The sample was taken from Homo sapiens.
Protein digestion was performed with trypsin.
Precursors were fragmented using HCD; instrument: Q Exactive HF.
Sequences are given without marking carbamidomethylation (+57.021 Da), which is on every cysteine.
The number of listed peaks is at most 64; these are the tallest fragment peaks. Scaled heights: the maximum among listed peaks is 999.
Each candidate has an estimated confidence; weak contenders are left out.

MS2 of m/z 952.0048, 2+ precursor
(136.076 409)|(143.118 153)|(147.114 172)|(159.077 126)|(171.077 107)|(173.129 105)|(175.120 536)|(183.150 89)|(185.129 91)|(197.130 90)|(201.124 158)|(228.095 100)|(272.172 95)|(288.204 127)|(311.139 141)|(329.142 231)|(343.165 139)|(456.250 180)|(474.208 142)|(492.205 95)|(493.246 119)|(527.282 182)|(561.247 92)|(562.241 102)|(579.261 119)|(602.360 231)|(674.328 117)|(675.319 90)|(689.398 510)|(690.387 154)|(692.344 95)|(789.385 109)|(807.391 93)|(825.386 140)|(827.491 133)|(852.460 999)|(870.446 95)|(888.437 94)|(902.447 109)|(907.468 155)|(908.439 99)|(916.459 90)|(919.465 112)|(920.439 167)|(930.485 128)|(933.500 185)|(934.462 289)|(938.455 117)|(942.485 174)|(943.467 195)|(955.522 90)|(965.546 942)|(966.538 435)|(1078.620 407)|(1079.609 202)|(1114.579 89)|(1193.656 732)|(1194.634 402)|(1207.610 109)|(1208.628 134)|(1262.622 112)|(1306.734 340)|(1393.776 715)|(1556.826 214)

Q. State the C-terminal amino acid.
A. Arginine, symbol R.

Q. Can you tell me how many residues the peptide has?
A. It contains 18 residues.

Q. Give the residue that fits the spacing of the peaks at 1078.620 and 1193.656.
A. The spacing of 115.036 matches aspartate (D), whose residue mass is 115.027.

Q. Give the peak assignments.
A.
175.120 → y1 +R
288.204 → y2 +L
602.360 → y6
689.398 → y7 +S
852.460 → y8 +Y
965.546 → y9 +L
1078.620 → y10 +I
1193.656 → y11 +D
1306.734 → y12 +L
1393.776 → y13 +S
1556.826 → y14 +Y
159.077 → b2 +SA
938.455 → b9
228.095 → b3-H2O
329.142 → b4-H2O
492.205 → b5-H2O
920.439 → b9-H2O
173.129 → int(SL-CO)
201.124 → int(SL)
136.076 → imm. Y

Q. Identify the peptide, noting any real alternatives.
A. {"SASTYSLDILYSGSGILR": 0.99}

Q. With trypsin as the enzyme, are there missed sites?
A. No.

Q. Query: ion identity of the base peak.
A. At m/z 852.460: y8, corresponding to the last 8 residues (YSGSGILR), charge 1+.

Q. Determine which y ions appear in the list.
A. y1, y2, y6, y7, y8, y9, y10, y11, y12, y13 and y14.